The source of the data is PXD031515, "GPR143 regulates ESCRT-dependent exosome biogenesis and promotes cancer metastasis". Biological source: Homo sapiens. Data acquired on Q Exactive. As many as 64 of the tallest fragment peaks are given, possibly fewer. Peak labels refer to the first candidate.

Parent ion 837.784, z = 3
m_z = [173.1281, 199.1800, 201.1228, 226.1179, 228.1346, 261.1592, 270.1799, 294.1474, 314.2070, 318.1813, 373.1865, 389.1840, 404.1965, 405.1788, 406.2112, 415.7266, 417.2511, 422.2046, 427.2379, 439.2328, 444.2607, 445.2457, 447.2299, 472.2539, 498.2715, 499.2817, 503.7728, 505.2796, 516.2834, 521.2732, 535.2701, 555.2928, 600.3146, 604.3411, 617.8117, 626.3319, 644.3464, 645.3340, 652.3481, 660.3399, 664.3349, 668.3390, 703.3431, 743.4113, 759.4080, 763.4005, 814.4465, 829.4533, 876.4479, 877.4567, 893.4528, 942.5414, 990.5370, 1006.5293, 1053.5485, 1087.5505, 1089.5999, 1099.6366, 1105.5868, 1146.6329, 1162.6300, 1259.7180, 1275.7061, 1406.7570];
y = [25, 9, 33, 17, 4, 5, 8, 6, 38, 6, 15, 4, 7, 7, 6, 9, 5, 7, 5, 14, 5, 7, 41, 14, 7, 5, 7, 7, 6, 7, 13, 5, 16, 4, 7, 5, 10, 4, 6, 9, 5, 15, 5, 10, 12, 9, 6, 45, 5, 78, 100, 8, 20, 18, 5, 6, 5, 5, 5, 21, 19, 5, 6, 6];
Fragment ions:
173.13 → a2
201.12 → b2
226.12 → int. PQ
228.13 → int. VQ
261.16 → int. FL
270.18 → int. LGV
294.15 → y2
314.21 → b3
318.18 → int. FLG
373.19 → int. PQF
404.20 → y3-18
405.18 → y3-17
417.25 → a4
422.20 → y3
427.24 → b4-18
445.25 → b4
447.23 → y7(2+)
472.25 → int. PQFV
498.27 → b5-18
503.77 → y8(2+)
516.28 → b5
521.27 → y4
555.29 → b6-18
600.31 → int. PQFVQ
604.34 → y5-64
626.33 → b7-18
644.35 → b7
668.34 → y5
743.41 → b8
814.45 → b9
829.45 → y7-64
893.45 → y7
942.54 → y8-64
1006.53 → y8
1162.63 → y10
1275.71 → y11
ID: SLLMAGAVASSTFLGVIPQFVQM(ox)K 99%
PTMs: oxidation on M23; Intensity explained: 65%; Bond coverage: 15 of 23; Protein match: Sideroflexin-4 (SFXN4, Q6P4A7); Position in protein: 165-188; Species: Homo sapiens; Order not shown by the fragments: S1-L2, G6-A7, S10-F13, G15-V16, P18-Q19, M23-K24